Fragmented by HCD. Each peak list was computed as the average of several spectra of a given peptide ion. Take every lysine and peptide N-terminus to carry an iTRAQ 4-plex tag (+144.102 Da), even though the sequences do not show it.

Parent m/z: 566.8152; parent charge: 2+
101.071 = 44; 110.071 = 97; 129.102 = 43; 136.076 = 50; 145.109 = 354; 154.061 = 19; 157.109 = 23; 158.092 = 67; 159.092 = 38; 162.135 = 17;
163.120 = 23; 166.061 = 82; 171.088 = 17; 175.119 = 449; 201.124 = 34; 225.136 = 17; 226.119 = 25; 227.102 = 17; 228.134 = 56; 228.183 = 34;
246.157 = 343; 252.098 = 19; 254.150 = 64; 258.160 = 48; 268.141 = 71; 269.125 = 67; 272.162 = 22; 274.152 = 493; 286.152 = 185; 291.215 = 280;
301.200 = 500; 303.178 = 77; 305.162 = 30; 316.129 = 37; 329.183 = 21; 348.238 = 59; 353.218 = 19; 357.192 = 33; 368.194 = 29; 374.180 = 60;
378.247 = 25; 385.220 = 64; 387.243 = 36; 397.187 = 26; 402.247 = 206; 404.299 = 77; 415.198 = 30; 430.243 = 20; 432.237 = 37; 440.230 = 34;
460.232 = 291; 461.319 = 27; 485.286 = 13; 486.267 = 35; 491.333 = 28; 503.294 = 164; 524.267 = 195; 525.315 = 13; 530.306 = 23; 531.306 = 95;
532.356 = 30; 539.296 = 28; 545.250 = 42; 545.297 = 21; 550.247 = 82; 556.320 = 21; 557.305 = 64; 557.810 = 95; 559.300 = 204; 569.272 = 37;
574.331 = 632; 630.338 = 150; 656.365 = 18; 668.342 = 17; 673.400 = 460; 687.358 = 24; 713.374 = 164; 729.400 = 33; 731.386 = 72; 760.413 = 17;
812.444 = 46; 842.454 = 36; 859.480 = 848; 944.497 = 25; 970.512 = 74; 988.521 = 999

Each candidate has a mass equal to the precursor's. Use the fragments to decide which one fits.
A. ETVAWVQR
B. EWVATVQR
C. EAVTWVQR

It's B: EWVATVQR. The counts of b and y ions that match are 8 for A, 13 for B and 8 for C.

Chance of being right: 99%
Marked peaks: 101.071: imm Q; 145.109: whole tag; 157.109: y1-H2O; 158.092: y1-NH3; 159.092: imm W; 175.119: y1; 201.124: internal TV; 228.134: internal VQ; 246.157: a1; 254.150: internal VAT-H2O; 272.162: internal VAT; 274.152: b1; 286.152: y2-NH3; 303.178: y2; 329.183: internal TVQ; 357.192: internal WVA; 385.220: y3-NH3; 402.247: y3; 430.243: y7++; 432.237: a2; 460.232: b2; 485.286: y4-H2O; 486.267: y4-NH3; 503.294: y4; 531.306: a3; 556.320: y5-H2O; 557.305: y5-NH3; 557.810: p-H2O++; 559.300: b3; 574.331: y5; 630.338: b4; 673.400: y6; 713.374: b5-H2O; 731.386: b5; 812.444: b6-H2O; 842.454: y7-NH3; 859.480: y7